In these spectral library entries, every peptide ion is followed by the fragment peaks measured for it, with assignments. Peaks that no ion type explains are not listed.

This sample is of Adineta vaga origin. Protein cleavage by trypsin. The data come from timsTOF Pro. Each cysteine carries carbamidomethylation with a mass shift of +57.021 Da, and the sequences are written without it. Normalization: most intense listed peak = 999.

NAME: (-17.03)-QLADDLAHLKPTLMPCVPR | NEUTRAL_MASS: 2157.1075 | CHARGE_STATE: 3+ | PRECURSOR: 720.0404
302.098;24 [int ADD],
314.669;16 [y5^2],
322.189;34 [int LAH],
379.245;20 [int HLK],
411.188;17 [b4],
443.234;18 [int PTLM],
526.215;72 [b5],
531.274;35 [y4],
535.776;39 [y9^2],
628.323;495 [y5],
639.297;24 [b6],
656.365;12 [y11^2],
751.907;17 [y13-NH3^2],
756.901;12 [b14-H2O^2],
759.363;132 [y6],
816.963;20 [y14^2],
847.400;51 [b8],
872.449;50 [y7],
973.498;54 [y8],
1070.551;219 [y9],
1088.576;84 [b10],
1198.643;52 [y10],
1286.668;28 [b12],
1371.758;39 [a13],
1381.754;29 [b13-H2O],
1399.760;47 [b13],
1448.786;61 [y12],
1519.825;127 [y13],
1530.806;53 [b14],
1747.930;41 [y15],
1862.963;67 [y16],
1934.002;59 [y17],
2158.119;999 [p]
How sure: secure, 99%